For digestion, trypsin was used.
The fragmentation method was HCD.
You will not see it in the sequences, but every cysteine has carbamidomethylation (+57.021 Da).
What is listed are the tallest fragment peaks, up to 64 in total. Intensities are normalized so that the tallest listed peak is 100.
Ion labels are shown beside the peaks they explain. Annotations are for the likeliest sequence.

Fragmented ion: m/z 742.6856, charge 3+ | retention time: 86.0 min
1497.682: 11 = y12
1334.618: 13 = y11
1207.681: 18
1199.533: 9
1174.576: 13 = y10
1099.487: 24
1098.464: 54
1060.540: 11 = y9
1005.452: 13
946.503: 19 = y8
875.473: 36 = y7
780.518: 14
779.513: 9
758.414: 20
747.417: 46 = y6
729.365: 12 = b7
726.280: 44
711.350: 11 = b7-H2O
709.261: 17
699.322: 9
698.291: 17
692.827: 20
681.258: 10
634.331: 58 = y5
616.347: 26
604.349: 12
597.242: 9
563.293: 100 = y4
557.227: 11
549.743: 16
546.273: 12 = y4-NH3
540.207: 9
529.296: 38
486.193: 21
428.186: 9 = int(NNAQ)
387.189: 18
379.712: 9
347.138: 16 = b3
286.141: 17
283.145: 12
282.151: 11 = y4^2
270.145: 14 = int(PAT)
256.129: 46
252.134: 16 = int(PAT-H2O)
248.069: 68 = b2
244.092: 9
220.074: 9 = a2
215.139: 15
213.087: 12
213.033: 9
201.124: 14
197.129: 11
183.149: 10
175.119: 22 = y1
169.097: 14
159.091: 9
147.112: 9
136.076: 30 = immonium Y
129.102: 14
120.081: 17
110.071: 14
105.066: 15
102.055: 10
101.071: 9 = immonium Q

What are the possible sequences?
{"SCVPATIYCNNAQLAPYQR": "99%"}

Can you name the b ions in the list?
b2, b3 and b7.